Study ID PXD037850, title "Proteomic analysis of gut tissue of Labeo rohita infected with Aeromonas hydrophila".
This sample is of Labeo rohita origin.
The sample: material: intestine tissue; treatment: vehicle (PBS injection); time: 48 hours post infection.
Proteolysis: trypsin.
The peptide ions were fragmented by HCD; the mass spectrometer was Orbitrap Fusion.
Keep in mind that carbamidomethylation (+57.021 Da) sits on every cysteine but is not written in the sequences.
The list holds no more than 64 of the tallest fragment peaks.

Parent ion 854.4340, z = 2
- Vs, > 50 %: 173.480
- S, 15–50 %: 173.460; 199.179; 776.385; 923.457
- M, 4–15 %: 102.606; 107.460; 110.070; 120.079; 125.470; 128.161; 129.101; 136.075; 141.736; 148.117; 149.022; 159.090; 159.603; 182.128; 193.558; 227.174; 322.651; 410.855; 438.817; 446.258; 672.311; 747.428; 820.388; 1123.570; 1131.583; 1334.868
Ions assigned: 446.258 y4, 776.385 y7 +GSW, 923.457 y8 +F, 1123.570 y10 +SL, 227.174 b2 +LL, 672.311 b6, 129.101 y1-18, 199.179 a2, 120.079 imm. F, 159.090 imm. W
Likeliest peptide: LLDDQSLFGSWLGEK (confidence 90%)
Formula: C78H118N18O25
Explained intensity: 34%
Backbone bonds with an ion: 6 of 14
Residues the ladder does not order: D3-Q5, G9-W11, L12-K15